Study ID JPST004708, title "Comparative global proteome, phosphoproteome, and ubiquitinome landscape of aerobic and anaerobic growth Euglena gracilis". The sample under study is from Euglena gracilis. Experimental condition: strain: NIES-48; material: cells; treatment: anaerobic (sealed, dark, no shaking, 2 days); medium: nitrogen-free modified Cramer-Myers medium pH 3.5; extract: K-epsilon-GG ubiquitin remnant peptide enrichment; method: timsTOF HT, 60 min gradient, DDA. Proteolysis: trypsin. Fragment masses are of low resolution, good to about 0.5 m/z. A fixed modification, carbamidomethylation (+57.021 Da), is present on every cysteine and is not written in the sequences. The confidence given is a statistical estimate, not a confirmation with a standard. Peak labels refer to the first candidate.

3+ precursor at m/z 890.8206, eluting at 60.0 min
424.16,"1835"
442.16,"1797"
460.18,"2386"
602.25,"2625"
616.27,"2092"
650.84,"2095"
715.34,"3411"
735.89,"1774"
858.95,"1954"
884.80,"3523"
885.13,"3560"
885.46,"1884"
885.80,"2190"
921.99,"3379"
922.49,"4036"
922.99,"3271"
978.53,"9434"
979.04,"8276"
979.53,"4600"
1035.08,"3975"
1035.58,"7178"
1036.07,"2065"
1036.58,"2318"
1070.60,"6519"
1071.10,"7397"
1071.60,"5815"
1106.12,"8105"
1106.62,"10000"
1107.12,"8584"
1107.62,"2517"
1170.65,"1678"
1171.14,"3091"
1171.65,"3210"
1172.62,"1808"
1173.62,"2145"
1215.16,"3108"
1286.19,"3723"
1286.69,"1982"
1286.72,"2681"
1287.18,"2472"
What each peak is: 442.16 [b5-H2O], 460.18 [b5], 602.25 [b7], 650.84 [y11++], 715.34 [b8], 735.89 [y13++], 885.13 [p-H2O+++], 922.49 [y16++], 978.53 [y17++], 1035.58 [y18++], 1071.10 [y19++], 1106.62 [y20++], 1171.14 [y21++], 1286.19 [y24++]
Proposed sequence: VGSSEAALLQMLGIKPFFYGMAIVK
Est. probability: 90%
Precursor mass error: +2.8 ppm | Intensity explained: 40% | Precursor neutral mass: 2669.440 Da | Order taken from the database: G2-S4, Q10-L12, G13-I14, K15-K25